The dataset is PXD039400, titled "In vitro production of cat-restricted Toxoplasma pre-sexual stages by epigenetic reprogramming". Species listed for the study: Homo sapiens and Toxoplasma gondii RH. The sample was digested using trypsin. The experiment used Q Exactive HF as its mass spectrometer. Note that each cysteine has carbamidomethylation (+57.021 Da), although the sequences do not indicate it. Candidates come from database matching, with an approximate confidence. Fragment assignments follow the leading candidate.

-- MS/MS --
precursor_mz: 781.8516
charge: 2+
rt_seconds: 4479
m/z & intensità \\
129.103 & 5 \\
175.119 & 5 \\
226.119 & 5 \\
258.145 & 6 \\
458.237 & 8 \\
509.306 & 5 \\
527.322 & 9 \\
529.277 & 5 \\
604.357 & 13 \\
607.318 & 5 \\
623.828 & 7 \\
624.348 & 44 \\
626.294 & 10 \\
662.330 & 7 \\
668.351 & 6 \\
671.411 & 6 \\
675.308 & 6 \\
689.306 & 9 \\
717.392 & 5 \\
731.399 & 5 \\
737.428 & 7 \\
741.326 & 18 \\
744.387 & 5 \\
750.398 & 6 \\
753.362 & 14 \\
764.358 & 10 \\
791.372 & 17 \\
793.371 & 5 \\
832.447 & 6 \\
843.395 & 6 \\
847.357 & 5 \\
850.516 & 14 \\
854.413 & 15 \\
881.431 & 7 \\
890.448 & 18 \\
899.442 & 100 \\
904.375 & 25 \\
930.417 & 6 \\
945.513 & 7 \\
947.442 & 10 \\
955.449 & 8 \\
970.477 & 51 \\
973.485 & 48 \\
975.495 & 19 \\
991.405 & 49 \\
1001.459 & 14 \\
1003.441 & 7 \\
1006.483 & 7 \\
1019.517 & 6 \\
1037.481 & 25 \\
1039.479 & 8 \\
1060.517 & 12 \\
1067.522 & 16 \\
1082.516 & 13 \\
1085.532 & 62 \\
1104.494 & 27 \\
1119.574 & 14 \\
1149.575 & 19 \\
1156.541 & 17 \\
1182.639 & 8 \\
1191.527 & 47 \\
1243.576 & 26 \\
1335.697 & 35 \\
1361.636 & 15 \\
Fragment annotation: {"y1": 175.119, "y4": 458.237, "y5": 529.277, "y6": 689.306, "y8": 899.442, "y9": 970.477, "y11": 1156.541, "y12": 1243.576, "y8-H2O": 881.431}
Candidate peptides:
#1 DGFSADAPLCAPADR | 99%
Error: +3.5 ppm | Explained intensity: 22% | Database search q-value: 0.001 | From protein: DEAH-box RNA/DNA helicase, putative (BN1205_009850, B9QI34) | Taxon: Toxoplasma gondii
Further peaks fit a co-eluting peptide: SLGLSLSGGDQEDAGR [z=2] - b3 258.145, y6 675.308, y8 847.357, y9 904.375, y10 991.405, y11 1104.494, y12 1191.527, y14 1361.636